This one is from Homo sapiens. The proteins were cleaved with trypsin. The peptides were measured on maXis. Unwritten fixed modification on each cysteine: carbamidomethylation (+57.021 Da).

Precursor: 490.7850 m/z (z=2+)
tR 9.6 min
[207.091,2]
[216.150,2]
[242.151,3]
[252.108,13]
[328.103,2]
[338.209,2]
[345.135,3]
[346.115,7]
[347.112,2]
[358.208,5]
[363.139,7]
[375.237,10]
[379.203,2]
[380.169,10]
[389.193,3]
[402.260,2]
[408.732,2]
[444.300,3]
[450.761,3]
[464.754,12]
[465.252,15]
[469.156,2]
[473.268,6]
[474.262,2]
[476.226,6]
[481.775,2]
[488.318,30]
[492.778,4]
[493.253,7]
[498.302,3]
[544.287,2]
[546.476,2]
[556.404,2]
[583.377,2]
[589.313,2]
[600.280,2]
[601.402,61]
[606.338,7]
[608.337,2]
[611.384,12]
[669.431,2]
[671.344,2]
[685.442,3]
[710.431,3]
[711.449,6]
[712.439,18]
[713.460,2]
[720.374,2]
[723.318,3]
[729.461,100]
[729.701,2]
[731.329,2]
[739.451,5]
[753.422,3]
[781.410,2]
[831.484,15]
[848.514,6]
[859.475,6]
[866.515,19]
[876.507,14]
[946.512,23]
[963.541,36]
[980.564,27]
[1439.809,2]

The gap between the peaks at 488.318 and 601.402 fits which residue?
A residue mass of 113.084, that of leucine or isoleucine (L/I), matches the observed gap of 113.084.

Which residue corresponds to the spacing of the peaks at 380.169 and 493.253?
The match is leucine or isoleucine (L/I): gap 113.084, residue mass 113.084.

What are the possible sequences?
NHQLIVTR
Confidence: confident, 99%

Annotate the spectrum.
729.46 → y6+
601.40 → y5+
488.32 → y4+
980.56 → prec+
866.52 → y7+
712.44 → y6-NH3+
252.11 → b2+
375.24 → y3+
380.17 → b3+
363.14 → b3-NH3+
493.25 → b4+
606.34 → b5+
848.51 → y7-H2O+
711.45 → y6-H2O+
476.23 → b4-NH3+
358.21 → y3-NH3+
242.15 → internal QL
481.78 → prec-H2O++
589.31 → b5-NH3+

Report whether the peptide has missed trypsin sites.
None were missed.

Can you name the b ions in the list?
b2, b3, b4 and b5.

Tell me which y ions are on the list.
y3, y4, y5, y6 and y7.

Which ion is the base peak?
The ion y6+ accounts for m/z 729.461: the last 6 residues (QLIVTR), charge 1+.